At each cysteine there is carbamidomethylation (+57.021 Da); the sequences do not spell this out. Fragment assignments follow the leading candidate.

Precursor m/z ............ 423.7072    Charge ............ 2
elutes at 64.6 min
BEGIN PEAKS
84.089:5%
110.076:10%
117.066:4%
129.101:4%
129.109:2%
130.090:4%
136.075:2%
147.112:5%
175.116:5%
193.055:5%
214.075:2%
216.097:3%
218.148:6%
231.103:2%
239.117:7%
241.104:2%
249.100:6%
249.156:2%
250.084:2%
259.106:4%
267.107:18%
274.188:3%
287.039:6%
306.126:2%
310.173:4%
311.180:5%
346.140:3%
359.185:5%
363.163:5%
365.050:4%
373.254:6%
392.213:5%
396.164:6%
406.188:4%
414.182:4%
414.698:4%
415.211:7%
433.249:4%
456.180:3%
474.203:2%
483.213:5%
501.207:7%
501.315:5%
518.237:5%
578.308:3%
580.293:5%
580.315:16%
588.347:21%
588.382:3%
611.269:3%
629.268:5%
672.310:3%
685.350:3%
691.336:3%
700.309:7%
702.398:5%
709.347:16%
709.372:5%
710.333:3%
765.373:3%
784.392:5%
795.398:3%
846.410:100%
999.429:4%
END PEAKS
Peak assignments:
mz,ion
129.101,y1-H2O
147.112,y1
218.148,y2
239.117,a2
249.100,b2-H2O
267.107,b2
306.126,b5-H2O(2+)
363.163,int FSQ
396.164,b3-H2O
414.182,b3
414.698,precursor-H2O(2+)
501.207,b4
580.315,y5
611.269,b5-H2O
629.268,b5
672.310,a6
691.336,y6-H2O
700.309,b6
709.347,y6
846.410,precursor
Proposed peptides:
  HEFSQAK [99%]
Mods: none
Theoretical neutral mass: 845.4032 Da
Error: -3.9 ppm
Matched intensity: 54%
Backbone bonds with an ion: 6 of 6

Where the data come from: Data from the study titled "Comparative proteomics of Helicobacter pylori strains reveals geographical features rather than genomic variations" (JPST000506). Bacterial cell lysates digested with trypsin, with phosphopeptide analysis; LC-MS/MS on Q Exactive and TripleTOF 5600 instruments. The sample: organism: Helicobacter pylori. Peptides were produced with trypsin as the protease.